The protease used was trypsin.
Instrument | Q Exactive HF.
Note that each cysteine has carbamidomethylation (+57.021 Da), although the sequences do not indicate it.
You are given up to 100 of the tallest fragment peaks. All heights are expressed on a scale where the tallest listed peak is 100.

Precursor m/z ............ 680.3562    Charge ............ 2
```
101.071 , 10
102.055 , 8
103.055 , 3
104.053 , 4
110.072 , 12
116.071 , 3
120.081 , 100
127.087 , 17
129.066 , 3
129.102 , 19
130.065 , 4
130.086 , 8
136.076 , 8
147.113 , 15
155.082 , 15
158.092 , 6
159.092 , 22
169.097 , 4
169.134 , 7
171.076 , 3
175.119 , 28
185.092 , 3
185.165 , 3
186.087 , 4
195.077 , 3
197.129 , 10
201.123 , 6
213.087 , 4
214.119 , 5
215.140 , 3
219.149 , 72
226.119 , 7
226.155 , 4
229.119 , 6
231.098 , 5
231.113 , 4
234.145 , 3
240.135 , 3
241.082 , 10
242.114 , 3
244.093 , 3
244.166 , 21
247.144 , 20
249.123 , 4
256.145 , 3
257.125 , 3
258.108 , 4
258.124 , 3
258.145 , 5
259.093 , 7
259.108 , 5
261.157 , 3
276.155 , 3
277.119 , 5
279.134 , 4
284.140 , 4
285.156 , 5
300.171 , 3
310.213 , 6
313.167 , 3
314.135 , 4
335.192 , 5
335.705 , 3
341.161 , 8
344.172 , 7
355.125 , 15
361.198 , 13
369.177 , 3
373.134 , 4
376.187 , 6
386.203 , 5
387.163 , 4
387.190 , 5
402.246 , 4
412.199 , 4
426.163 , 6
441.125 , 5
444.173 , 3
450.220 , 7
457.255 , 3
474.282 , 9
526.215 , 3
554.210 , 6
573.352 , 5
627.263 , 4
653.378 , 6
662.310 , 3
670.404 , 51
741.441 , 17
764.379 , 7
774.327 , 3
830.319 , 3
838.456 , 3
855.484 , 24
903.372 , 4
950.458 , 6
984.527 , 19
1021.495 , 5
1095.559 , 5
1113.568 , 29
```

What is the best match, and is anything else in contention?
FVEENAPVIWR (confidence 99%)

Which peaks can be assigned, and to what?
175.119 y1; 361.198 y2; 474.282 y3; 573.352 y4; 670.404 y5; 335.705 y5++; 741.441 y6; 855.484 y7; 984.527 y8; 1113.568 y9; 247.144 b2; 376.187 b3; 158.092 y1-NH3; 344.172 y2-NH3; 457.255 y3-NH3; 653.378 y5-NH3; 838.456 y7-NH3; 1095.559 y9-H2O; 219.149 a2; 169.097 internal-AP; 169.134 internal-PV-CO; 186.087 internal-NA; 197.129 internal-PV; 201.123 internal-VE-CO; 229.119 internal-VE; 231.098 internal-EE-CO; 241.082 internal-EE-H2O; 244.093 internal-EN; 259.093 internal-EE; 300.171 internal-IW; 310.213 internal-PVI; 355.125 internal-EEN-H2O; 373.134 internal-EEN; 444.173 internal-EENA; 102.055 immonium E; 120.081 immonium F; 159.092 immonium W

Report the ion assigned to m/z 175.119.
At m/z 175.119: y1, corresponding to the last residue (R), charge 1+.

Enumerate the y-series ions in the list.
y1, y2, y3, y4, y5, y6, y7, y8 and y9.

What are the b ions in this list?
b2 and b3.